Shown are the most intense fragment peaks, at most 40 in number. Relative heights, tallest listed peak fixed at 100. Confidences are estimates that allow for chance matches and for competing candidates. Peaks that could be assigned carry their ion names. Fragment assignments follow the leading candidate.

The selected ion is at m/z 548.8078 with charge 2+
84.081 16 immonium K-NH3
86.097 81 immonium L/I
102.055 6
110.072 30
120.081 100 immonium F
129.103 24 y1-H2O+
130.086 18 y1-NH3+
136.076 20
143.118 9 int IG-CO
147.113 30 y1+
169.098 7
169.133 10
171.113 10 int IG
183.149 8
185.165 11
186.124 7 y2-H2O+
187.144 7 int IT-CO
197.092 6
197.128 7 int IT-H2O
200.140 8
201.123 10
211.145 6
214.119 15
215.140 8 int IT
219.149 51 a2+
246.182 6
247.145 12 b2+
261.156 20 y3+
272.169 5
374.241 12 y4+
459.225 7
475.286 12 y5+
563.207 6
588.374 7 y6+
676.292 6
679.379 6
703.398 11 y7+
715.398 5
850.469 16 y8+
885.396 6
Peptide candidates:
1) VFFDITIGGK	0.99
Mods: none; Formula: C53H81N11O14; Error: +4.2 ppm; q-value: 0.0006; Neutral mass: 1095.601 Da; Stretches of unproven order: V1-F2

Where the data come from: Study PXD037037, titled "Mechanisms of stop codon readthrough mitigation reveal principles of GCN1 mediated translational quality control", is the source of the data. The study's record names Caenorhabditis elegans and Homo sapiens. Digested with trypsin. Instrument = Q Exactive HF; fragmentation = HCD.